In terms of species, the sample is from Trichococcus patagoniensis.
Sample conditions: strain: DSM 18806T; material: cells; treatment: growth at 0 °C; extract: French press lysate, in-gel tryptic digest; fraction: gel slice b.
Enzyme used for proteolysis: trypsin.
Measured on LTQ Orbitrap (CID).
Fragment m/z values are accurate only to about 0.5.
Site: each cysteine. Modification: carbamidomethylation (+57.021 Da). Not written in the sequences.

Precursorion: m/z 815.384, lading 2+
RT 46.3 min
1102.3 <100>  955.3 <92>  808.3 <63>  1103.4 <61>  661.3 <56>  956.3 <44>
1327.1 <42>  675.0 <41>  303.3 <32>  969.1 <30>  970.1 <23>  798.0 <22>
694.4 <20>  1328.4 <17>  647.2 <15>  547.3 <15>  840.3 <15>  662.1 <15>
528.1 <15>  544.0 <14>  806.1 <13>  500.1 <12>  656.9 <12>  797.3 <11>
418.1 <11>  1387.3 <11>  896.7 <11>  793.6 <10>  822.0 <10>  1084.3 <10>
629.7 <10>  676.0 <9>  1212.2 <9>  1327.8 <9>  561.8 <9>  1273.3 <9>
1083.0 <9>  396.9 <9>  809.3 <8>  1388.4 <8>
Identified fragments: 1102.3 y8; 955.3 y7; 808.3 y6; 1103.4 y8 isotope; 661.3 y5; 956.3 y7 isotope; 675.0 b6; 303.3 y2; 969.1 b8; 970.1 b8 isotope; 694.4 y11 2+; 647.2 a6; 547.3 y4; 662.1 y5 isotope; 528.1 b5; 806.1 precursor-H2O 2+; 500.1 a5; 418.1 y3; 1387.3 y11; 822.0 b7; 1084.3 y8-H2O; 676.0 b6 isotope; 396.9 b4-H2O; 809.3 y6 isotope; 1388.4 y11 isotope
ID: LEDGLFFFNEDQR (confident, 99%)
Elemental formula: C74H104N18O24 | Calculated monoisotopic mass: 1628.7471 Da | Backbone bonds with an ion: 8 of 12 | Source protein: Glycine--tRNA ligase beta subunit (glyS, A0A2T5IKB5) | Protein positions: 323-335 | Organism: Trichococcus patagoniensis